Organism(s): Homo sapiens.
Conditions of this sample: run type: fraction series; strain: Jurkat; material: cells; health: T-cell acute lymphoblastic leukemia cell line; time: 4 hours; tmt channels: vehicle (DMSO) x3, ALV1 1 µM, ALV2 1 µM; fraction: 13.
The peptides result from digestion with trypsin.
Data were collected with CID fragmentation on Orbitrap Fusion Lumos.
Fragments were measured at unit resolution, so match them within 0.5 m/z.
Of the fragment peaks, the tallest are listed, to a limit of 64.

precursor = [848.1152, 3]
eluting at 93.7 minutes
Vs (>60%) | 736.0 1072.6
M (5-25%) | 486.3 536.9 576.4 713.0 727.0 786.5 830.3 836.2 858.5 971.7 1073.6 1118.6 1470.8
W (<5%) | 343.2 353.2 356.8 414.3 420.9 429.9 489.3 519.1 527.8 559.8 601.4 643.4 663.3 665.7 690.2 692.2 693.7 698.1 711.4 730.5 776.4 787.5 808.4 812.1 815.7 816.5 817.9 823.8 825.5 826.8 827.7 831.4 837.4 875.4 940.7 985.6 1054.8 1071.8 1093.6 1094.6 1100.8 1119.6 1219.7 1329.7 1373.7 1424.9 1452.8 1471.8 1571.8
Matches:
1. [+229.1629]-IATQSQITPPGTPSSALSSGEQR | 99%
PTMs: a TMT 6/10/11-plex tag on the N-terminus
Precursor mass error: +0.0 ppm
Backbone bonds with an ion: 12 of 22
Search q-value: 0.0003
Protein match: Spindle and centriole-associated protein 1 (SPICE1, Q8N0Z3)
Location: 228-250
Peak labels:
489.3	y4
576.4	y5
663.3	y6
776.4	y7
1118.6	y11
559.8	y11^2+
1219.7	y12
1373.7	y14
1470.8	y15
736.0	y15^2+
1571.8	y16
786.5	y16^2+
643.4	b4
730.5	b5
858.5	b6
971.7	b7
486.3	b7^2+
1072.6	b8
536.9	b8^2+
1424.9	b12
713.0	b12^2+
940.7	b17^2+
601.4	y12-H2O^2+
1452.8	y15-H2O
727.0	y15-H2O^2+
1073.6	b8 isotope
1119.6	y11 isotope
1471.8	y15 isotope